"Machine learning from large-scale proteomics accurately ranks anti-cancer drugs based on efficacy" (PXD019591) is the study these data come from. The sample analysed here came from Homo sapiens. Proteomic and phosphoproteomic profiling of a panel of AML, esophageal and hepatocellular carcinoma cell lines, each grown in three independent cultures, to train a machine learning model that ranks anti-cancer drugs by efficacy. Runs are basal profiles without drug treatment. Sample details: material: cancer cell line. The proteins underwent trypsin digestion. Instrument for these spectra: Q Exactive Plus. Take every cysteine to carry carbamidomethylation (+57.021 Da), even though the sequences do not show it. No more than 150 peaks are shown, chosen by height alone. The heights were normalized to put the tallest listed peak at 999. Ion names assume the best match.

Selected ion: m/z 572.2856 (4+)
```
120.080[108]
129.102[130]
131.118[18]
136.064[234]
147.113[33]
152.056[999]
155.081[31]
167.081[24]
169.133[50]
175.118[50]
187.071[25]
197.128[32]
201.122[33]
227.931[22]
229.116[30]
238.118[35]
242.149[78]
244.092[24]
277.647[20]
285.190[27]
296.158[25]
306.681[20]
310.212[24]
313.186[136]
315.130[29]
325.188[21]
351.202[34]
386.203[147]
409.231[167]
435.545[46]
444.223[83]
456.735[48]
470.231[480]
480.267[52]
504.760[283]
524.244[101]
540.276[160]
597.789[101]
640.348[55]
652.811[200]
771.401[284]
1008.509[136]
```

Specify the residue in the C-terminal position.
Residue: arginine (R).

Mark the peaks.
175.12 (y1) | 409.23 (y3) | 480.27 (y4) | 771.40 (y7) | 386.20 (y7^2) | 313.19 (b3) | 444.22 (b4) | 640.35 (b6) | 1008.51 (y10-H3PO4) | 504.76 (y10-H3PO4^2) | 540.28 (y11-H3PO4^2) | 597.79 (y12-H3PO4^2) | 296.16 (b3-NH3) | 285.19 (a3) | 310.21 (internal PVI) | 315.13 (internal QDA)

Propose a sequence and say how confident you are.
#1 QALMPVILQDAPS(ph)APGHAPHR: 0.98

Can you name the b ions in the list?
b3, b4 and b6.